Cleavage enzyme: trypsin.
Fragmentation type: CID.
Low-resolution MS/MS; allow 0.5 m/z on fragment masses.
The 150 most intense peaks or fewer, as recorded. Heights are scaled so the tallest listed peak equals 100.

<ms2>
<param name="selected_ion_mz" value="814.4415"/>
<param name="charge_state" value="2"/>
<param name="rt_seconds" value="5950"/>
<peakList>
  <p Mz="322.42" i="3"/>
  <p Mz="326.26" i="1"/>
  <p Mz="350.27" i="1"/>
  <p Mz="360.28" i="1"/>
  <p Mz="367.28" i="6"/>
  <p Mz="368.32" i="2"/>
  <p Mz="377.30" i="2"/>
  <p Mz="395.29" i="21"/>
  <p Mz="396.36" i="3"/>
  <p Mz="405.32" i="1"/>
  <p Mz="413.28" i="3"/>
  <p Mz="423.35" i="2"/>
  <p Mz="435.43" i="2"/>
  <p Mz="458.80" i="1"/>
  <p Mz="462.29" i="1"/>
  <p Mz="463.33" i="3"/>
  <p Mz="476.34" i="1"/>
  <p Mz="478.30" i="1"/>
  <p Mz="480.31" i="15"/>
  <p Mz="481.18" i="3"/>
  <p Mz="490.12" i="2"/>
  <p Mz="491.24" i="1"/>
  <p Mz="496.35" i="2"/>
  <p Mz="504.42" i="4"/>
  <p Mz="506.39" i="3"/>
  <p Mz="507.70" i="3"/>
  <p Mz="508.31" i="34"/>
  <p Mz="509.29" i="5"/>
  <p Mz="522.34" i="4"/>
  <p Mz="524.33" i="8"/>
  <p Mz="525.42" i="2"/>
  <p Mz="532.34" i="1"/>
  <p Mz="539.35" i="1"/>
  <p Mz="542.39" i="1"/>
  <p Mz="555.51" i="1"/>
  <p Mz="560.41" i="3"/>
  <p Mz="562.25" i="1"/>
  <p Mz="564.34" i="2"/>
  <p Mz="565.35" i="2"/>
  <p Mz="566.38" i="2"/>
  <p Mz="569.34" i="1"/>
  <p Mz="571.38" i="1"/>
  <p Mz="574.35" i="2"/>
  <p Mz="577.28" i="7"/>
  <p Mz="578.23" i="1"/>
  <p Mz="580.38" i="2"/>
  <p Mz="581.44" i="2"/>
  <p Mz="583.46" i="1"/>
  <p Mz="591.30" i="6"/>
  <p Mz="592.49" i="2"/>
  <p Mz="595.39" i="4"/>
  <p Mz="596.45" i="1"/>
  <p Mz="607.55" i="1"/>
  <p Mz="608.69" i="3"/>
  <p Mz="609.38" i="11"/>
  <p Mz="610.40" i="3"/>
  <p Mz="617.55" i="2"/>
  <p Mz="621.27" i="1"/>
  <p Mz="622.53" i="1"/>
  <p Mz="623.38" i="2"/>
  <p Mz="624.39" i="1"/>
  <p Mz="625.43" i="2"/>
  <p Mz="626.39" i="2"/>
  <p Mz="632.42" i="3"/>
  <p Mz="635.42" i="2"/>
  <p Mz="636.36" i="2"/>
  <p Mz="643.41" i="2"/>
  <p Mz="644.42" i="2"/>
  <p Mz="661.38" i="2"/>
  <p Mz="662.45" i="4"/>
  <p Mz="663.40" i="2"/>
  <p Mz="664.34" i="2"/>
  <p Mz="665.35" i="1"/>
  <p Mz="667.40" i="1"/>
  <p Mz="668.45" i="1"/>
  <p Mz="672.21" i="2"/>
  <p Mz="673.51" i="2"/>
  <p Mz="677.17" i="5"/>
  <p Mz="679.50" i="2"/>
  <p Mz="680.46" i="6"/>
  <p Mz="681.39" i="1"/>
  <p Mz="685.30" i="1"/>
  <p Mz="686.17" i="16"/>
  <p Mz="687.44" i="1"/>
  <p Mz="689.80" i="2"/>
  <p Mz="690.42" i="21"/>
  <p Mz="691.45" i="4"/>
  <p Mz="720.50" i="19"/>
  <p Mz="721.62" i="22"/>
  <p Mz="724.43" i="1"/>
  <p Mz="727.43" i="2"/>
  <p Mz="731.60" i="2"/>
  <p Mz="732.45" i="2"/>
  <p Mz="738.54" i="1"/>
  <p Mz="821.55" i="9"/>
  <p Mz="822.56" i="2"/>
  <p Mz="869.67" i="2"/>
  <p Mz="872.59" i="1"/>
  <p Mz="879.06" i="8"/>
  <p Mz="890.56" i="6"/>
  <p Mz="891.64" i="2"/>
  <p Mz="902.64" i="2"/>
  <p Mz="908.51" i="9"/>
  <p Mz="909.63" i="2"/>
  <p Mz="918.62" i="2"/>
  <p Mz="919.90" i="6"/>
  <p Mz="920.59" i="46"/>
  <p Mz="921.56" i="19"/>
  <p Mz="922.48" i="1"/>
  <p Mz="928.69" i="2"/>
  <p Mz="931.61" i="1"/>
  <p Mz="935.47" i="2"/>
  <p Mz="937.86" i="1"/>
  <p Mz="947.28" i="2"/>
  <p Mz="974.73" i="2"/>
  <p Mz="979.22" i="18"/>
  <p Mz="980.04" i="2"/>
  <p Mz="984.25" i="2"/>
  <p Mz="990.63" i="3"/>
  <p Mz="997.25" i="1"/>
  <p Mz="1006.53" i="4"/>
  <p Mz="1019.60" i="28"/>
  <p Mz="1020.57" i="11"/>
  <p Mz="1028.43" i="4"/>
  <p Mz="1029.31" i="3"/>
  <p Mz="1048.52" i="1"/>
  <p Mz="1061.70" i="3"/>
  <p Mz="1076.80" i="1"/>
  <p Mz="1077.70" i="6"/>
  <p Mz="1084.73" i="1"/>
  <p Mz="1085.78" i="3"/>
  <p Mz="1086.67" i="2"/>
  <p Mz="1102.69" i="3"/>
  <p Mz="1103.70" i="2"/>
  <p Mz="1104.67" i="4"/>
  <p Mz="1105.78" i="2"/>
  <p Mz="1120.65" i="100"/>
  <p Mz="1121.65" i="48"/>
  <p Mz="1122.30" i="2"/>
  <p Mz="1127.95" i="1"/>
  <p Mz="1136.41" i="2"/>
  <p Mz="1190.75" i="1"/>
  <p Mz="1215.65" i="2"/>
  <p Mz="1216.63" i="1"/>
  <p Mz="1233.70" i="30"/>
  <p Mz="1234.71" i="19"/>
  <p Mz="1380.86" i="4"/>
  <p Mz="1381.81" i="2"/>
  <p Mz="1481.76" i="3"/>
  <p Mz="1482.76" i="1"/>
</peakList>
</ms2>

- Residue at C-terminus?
  K, lysine.

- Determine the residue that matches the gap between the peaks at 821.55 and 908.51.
  Gap of 86.96 observed, consistent with residue mass 87.03 for serine (S).

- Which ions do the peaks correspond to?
  - y4, 524.33
- y5, 623.38
- y6, 720.50
- y8, 920.59
- y9, 1019.60
- y10, 1120.65
- y12^2+, 686.17
- y13^2+, 721.62
- b5, 508.31
- b6, 609.38
- b8, 821.55
- b9, 908.51
- b11, 1104.67
- b13, 1380.86
- b14, 1481.76
- y4-H2O, 506.39
- y10-H2O, 1102.69
- b6-H2O, 591.30
- b7-H2O, 690.42
- b9-H2O, 890.56
- b12-H2O, 1215.65
- a4, 367.28
- a5, 480.31
- a6, 581.44
- a7, 680.46
- y3 or b4, 395.29
- b12 or y11, 1233.70
- b5 iso1, 509.29
- y4 iso1, 525.42
- b6-H2O iso1, 592.49
- b6 iso1, 610.40
- y5 iso1, 624.39
- b7-H2O iso1, 691.45
- b8 iso1, 822.56
- b9-H2O iso1, 891.64
- b9 iso1, 909.63
- y8 iso1, 921.56
- y9 iso1, 1020.57
- b11 iso1, 1105.78
- y10 iso1, 1121.65
- b12-H2O iso1, 1216.63
- b13 iso1, 1381.81
- b14 iso1, 1482.76

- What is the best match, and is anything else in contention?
  GEAHITVISPVEFTK
Chance of being right: 99%
Could also be: none

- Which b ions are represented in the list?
  b5, b6, b8, b9, b11, b13 and b14.

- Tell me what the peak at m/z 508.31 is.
  m/z 508.31 is assigned as b5, that is, the first 5 residues (GEAHI), charge 1+.